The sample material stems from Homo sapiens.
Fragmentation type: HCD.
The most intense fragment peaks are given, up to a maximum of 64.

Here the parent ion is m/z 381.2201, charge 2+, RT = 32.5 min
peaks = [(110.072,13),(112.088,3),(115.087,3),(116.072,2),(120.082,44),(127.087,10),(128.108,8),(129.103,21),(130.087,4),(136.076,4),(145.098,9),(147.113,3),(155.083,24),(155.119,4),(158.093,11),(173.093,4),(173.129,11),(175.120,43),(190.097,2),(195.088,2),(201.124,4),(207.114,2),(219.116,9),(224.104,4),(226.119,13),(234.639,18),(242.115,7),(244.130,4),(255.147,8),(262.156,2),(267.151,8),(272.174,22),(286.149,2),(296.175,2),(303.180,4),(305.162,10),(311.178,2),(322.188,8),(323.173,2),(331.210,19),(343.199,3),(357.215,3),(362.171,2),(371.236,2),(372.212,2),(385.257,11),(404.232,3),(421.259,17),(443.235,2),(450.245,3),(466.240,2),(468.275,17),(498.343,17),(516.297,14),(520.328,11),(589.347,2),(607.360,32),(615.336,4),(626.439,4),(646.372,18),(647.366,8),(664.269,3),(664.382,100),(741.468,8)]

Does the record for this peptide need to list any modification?
No, there is none to report.

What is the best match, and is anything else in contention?
PGSVVFR (very strong, 99%)

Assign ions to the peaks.
112.088,immonium R-NH3
120.082,immonium F
127.087,a2
155.083,b2
158.093,y1-NH3
175.120,y1
224.104,b3-H2O
226.119,internal-GSV-H2O
242.115,b3
244.130,internal-GSV
305.162,y2-NH3
322.188,y2
323.173,b4-H2O
343.199,internal-GSVV
372.212,p-H2O^2
404.232,y3-NH3
421.259,y3
520.328,y4
589.347,y5-H2O
607.360,y5
646.372,y6-H2O
664.382,y6